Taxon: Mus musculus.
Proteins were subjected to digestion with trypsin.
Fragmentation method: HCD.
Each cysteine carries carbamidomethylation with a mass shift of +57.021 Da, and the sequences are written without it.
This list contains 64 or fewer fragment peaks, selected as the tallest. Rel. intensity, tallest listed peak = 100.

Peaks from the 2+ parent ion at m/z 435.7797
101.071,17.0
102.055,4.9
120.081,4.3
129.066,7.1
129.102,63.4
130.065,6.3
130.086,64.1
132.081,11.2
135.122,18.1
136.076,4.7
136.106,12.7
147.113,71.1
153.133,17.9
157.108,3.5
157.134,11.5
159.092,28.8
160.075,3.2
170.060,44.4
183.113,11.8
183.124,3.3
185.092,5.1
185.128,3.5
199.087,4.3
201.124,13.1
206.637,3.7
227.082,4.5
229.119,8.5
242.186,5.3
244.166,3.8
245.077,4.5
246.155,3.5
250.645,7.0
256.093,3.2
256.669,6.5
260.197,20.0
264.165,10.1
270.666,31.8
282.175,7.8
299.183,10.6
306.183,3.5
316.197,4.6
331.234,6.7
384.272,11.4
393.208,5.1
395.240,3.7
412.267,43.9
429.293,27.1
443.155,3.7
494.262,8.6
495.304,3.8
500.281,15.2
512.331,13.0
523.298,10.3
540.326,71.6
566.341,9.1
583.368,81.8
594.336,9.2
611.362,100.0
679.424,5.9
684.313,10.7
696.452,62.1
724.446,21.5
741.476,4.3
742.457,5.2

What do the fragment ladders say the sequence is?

Charge 2+ and m/z 435.7797 put the neutral mass of the precursor at 869.545 Da.

y ions in order from the C-terminus, measured from water plus a proton (19.018):
y1 147.113: +128.095 = K
y2 260.197: +113.084 = L/I
y3 331.234: +71.037 = A
Beyond the last y ion, up to the whole peptide (MH+): 539.32 = a gap of unknown composition

We read the b series from the N-terminus, starting from a proton (1.007):
b? 299.183: +298.176 = a gap of unknown composition
b? 412.267: +113.084 = L/I
b? 540.326: +128.059 = Q
b? 611.362: +71.036 = A
b? 724.446: +113.084 = L/I
From the final b ion to the full peptide (MH+, water subtracted): 128.10 = K

Result: [298.176]LQALK, incomplete where a mass is shown. L stands for leucine or isoleucine, which have the same mass.

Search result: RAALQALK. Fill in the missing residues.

298.176 = RAA (calculated 298.175)
Whole peptide: calculated 869.545 Da, measured 869.545.

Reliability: 99%
Fragment annotation: y1 = 147.11, y2 = 260.20, y3 = 331.23, b3 = 299.18, b4 = 412.27, b4++ = 206.64, b5 = 540.33, b5++ = 270.67, b6 = 611.36, b6++ = 306.18, b7 = 724.45, y1-H2O = 129.10, y1-NH3 = 130.09, y2-H2O = 242.19, b4-NH3 = 395.24, b5-NH3 = 523.30, b6-NH3 = 594.34, a4 = 384.27, a5 = 512.33, a6 = 583.37, a7 = 696.45, internal-AL-CO = 157.13, internal-AL = 185.13, immonium Q = 101.07